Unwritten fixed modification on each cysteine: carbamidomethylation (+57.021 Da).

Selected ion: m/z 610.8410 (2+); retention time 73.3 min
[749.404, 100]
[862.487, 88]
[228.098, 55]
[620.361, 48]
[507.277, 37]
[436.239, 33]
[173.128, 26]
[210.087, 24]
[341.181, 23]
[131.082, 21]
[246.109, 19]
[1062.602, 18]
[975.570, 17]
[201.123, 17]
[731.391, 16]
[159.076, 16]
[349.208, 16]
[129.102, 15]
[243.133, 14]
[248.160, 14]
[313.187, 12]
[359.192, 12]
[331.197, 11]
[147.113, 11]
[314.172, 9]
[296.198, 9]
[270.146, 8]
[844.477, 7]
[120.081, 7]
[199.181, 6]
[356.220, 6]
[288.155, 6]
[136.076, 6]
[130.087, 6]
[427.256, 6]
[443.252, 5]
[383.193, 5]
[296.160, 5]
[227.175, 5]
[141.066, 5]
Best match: ASSLLELASTTK (99%)
Modifications: none
Elemental formula: C52H93N13O20
Calculated monoisotopic mass: 1219.6660 Da
Mass error: +1.2 ppm
Bond coverage: 10 of 11
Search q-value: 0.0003
Precursor neutral mass: 1219.667 Da
Peptide ends: one end was not made by the enzyme
Order taken from the database: A1-S2
Peak annotations: 129.102 [y1-H2O]; 130.087 [y1-NH3]; 131.082 [a2]; 141.066 [b2-H2O]; 147.113 [y1]; 159.076 [b2]; 173.128 [int(SL-CO)]; 199.181 [int(LL-CO)]; 201.123 [int(SL)]; 227.175 [int(LL)]; 228.098 [b3-H2O]; 243.133 [int(LE)]; 246.109 [b3]; 248.160 [y2]; 270.146 [int(SSL-H2O)]; 288.155 [int(SSL)]; 296.160 [int(ELA-H2O)]; 314.172 [int(ELA)]; 331.197 [y3-H2O]; 341.181 [b4-H2O]; 349.208 [y3]; 356.220 [int(LLE)]; 359.192 [b4]; 427.256 [int(LELA)]; 436.239 [y4]; 443.252 [int(SLLE)]; 507.277 [y5]; 620.361 [y6]; 731.391 [y7-H2O]; 749.404 [y7]; 844.477 [y8-H2O]; 862.487 [y8]; 975.570 [y9]; 1062.602 [y10]

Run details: Protein digestion was performed with trypsin. MS/MS on Orbitrap Exploris 480, fragmentation by HCD.